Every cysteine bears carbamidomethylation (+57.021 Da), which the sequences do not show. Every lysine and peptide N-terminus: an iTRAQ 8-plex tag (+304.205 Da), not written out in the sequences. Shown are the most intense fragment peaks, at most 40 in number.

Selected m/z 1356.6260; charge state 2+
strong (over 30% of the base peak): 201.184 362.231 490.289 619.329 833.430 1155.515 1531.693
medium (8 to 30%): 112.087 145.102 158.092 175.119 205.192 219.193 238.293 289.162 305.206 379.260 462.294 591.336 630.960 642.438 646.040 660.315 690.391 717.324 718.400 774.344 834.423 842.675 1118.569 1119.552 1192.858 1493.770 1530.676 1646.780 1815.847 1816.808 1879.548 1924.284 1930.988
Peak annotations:
mz,ion
175.119,y(1)
289.162,y(3)
362.231,b(1)
490.289,b(2)
619.329,b(3)
718.400,b(4)
833.430,b(5)
1118.569,b(8)
1493.770,b(11)
158.092,y(1)-NH3
717.324,y(9)-CH4SO
774.344,y(10)-CH4SO
1155.515,y(13)-CH4SO
462.294,a(2)
591.336,a(3)
112.087,imm. R-NH3
Plausible peptides:
* GQEVDLGDIFDSFFGGGSSGM[Oxidation]GGR (90%)
Mods: oxidation on M21; Monoisotopic mass: 2711.2440 Da; Precursor error: -2.4 ppm; Explained intensity: 62%; Bonds covered: 9 of 23; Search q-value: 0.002; From protein: Molecular chaperone DnaJ (PTTT1_LOCUS7424, A0A8J9S3G5); Order taken from the database: L6-D8, I9-D11, S12-M21

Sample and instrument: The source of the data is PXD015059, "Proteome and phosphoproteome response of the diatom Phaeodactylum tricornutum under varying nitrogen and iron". Sample organism: Phaeodactylum tricornutum. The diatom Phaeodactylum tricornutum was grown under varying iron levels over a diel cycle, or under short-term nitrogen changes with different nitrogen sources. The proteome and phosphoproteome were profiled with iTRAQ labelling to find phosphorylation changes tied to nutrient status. The sample: material: cells. Proteolysis was carried out with trypsin. What were the spectra measured on? LTQ Orbitrap Velos.